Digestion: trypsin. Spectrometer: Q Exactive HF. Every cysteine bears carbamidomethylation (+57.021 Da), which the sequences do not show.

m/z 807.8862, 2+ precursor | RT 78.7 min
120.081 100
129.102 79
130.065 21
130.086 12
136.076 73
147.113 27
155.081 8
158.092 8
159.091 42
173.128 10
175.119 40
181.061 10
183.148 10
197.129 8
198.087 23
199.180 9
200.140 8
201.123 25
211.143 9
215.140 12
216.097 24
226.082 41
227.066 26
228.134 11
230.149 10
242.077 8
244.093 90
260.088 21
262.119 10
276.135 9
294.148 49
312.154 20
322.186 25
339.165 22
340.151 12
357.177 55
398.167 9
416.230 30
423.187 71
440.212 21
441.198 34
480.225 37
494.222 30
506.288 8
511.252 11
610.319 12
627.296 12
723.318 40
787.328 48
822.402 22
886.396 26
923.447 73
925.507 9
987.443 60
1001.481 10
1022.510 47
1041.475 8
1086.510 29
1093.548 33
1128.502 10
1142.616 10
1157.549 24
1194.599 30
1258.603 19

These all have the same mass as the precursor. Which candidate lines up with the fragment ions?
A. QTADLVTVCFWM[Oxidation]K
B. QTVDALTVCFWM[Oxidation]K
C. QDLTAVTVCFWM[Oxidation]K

Candidate C. The number of matched b and y ions is 9 for A, 8 for B and 13 for C.

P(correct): 99%
Annotation: imm. F (120.081); b(2) (244.093); y(1)-H2O (129.102); y(7)-CH4SO (923.447); y(7) (987.443); b(3) (357.177); y(2) (294.148); y(5) (787.328); y(8)-CH4SO (1022.510); imm. W (159.091); b(2)-H2O (226.082); y(3) (480.225); b(4)-NH3 (441.198); y(9)-CH4SO (1093.548); y(3)-CH4SO (416.230); y(7) 2+ (494.222); y(10)-CH4SO (1194.599); y(8) (1086.510); y(1) (147.113); y(6) (886.396); b(2)-NH3 (227.066); int VT (201.123); y(9) (1157.549); a(2) (216.097); y(6)-CH4SO (822.402); b(3)-H2O (339.165); b(4)-H2O (440.212); y(10) (1258.603); y(4) (627.296); y(1)-NH3 (130.086); int LT (215.140); b(3)-NH3 (340.151); b(6)-H2O (610.319); b(5)-H2O (511.252); int VT-CO (173.128); y(2)-CH4SO (230.149); y(2)-H2O (276.135); int LT-H2O (197.129)